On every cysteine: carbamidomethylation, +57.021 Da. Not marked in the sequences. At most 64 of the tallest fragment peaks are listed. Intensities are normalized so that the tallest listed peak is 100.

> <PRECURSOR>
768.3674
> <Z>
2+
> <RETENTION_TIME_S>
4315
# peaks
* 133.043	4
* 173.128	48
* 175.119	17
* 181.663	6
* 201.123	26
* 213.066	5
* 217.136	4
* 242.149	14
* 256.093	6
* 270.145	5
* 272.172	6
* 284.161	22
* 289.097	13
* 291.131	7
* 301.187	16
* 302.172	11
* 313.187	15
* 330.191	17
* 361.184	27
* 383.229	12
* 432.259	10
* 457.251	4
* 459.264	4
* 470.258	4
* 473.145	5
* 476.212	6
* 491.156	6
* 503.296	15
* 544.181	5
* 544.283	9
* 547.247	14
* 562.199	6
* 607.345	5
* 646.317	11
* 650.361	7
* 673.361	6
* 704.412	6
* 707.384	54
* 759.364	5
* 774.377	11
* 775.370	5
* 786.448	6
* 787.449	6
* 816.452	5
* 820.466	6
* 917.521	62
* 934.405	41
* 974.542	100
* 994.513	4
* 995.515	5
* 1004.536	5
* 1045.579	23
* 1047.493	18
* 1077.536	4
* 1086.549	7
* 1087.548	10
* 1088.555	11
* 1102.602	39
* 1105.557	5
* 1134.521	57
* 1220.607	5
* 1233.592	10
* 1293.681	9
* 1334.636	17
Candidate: ASDCGAGPIGFAGTVR
Probability: 99%
Mods: only the fixed ones; Monoisotopic mass: 1534.7198 Da; Error: +0.3 ppm; Protein: Uncharacterized PPE family protein PPE20 (PPE20, P9WI23); Position in protein: 482-497; Protein's organism: Mycobacterium tuberculosis
Ions assigned:
immonium C(cam)	133.043
y1	175.119
b3-H2O	256.093
internal CGA	289.097
y4	432.259
y9++	459.264
b5-H2O	473.145
b5	491.156
y5	503.296
b6-H2O	544.181
y6	650.361
y7	707.384
prec-H2O++	759.364
y8	820.466
y9	917.521
y10	974.542
y11	1045.579
y12	1102.602

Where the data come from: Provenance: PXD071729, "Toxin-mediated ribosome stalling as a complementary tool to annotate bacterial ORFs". Species of origin: Mycobacterium tuberculosis H37Rv. Digested with trypsin. Acquisition was done on Orbitrap Eclipse.